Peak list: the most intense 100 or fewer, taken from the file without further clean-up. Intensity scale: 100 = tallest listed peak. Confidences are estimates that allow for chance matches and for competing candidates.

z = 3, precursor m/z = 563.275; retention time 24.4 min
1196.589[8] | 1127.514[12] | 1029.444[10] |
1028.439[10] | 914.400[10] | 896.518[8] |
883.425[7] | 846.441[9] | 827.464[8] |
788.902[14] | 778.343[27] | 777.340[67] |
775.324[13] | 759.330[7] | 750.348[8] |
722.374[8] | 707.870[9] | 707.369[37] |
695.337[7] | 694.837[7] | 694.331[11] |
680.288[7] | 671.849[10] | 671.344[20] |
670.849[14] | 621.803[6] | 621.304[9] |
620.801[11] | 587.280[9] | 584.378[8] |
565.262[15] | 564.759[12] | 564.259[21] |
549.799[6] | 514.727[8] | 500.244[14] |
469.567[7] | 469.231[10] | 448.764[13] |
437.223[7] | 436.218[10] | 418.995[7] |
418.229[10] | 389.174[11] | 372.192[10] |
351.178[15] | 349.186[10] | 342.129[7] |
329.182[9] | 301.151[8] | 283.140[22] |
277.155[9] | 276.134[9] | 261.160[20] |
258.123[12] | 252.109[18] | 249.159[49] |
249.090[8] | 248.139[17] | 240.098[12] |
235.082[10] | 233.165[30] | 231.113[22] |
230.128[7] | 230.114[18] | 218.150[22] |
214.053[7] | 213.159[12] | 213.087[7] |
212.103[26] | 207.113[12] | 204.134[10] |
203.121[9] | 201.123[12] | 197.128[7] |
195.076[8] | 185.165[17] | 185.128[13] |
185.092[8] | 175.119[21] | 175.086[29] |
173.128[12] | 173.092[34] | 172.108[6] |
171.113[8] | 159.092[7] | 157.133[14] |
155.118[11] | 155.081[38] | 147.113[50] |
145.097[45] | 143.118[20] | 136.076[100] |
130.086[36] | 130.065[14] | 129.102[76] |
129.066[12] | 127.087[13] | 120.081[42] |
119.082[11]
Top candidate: ATQFIVNHPDESW[Oxidation]K
ID confidence: good, 90%
Close rivals: none found
Chemical formula: C76H110N20O24
Calculated mass: 1686.8002 Da
Bonds covered: 11 of 13
From protein: Exported protein (VSAL_II0489, B6ERB2)
Residues: 238-251
Fragment annotation:
y1 +K 147.11
y2 +W[Oxidation] 349.19
y3 +S 436.22
y5 +DE 680.29
y6 +P 777.34
y6^2 389.17
y7 +H 914.40
y8 +N 1028.44
y8^2 514.73
y9 +V 1127.51
y10^2 +I 620.80
y11^2 +F 694.33
b2 +AT 173.09
b3 +Q 301.15
y1-H2O 129.10
y1-NH3 130.09
y6-H2O 759.33
b2-H2O 155.08
a2 145.10
PDE internal 342.13
VNH internal 351.18
immonium F 120.08
immonium W 159.09
y10^2 M+1 621.30
y10^2 M+2 621.80
y11^2 M+1 694.84
y11^2 M+2 695.34
y6 M+1 778.34
y8 M+1 1029.44

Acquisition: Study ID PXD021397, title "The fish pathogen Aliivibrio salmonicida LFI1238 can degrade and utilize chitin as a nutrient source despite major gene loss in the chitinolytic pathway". Derived from Aliivibrio salmonicida LFI1238. Sample conditions: strain: LFI1238; medium: minimal medium with 1% beta-chitin as sole carbon source; time: mid-exponential phase. The digesting enzyme was trypsin. These are HCD spectra acquired on Q Exactive.